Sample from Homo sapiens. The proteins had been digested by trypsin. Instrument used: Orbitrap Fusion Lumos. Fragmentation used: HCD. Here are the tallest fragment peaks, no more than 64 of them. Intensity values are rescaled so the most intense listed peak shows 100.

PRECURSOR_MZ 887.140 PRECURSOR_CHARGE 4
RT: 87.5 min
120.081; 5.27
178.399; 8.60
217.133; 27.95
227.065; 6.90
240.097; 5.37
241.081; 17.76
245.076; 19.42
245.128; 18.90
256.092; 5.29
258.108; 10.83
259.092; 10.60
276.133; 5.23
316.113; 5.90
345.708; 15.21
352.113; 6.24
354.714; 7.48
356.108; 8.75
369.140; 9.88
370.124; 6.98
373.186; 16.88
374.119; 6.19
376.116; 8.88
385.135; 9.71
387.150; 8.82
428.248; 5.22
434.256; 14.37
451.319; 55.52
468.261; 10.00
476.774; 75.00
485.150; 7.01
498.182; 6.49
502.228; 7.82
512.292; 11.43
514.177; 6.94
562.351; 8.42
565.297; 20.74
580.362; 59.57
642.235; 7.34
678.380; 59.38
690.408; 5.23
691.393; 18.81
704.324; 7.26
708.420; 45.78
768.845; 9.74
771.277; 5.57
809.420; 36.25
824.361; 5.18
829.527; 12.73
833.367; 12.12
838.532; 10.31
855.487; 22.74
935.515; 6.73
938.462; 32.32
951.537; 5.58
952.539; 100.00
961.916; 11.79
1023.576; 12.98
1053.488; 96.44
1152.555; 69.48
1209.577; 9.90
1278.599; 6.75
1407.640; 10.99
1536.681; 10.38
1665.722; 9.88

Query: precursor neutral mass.
The value is 3544.531 Da, the product of (m/z − 1.00728) and 4.

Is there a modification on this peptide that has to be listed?
Yes, the peptide bears a TMTpro tag on the N-terminus, phosphorylation on S9 and a TMTpro tag on K24.

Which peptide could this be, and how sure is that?
(+304.21)-EMLMEDVGS(+79.97)EEEQEEEDEAPFQEK(+304.21)
Match probability: 99%

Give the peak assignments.
120.081: Imm-F; 217.133: internal PF-CO; 227.065: internal ED-H2O; 240.097: internal EQ-H2O; 241.081: internal EE-H2O; 245.076: internal ED; 245.128: internal PF; 258.108: internal EQ; 259.092: internal EE; 276.133: internal FQ; 316.113: internal DEA; 345.708: y3-H2O++; 354.714: y3++; 356.108: internal EED-H2O; 369.140: internal EEQ-H2O; 373.186: internal PFQ; 374.119: internal EED; 376.116: internal MED; 387.150: internal EEQ; 428.248: y4++; 434.256: b1; 451.319: y1; 468.261: y5-NH3++; 476.774: y5++; 502.228: internal PFQE; 512.292: y6++; 562.351: y2-H2O; 565.297: b2; 580.362: y2; 678.380: b3; 690.408: y3-H2O; 691.393: y3-NH3; 708.420: y3; 809.420: b4; 855.487: y4; 935.515: y5-NH3; 938.462: b5; 952.539: y5; 1023.576: y6; 1053.488: b6; 1152.555: b7; 1209.577: b8; 1278.599: b9-H3PO4; 1407.640: b10-H3PO4; 1536.681: b11-H3PO4; 1665.722: b12-H3PO4

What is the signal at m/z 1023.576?
The identity of the m/z 1023.576 peak is y6: the last 6 residues (APFQEK), charge 1+.

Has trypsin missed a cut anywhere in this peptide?
Missed sites: 0.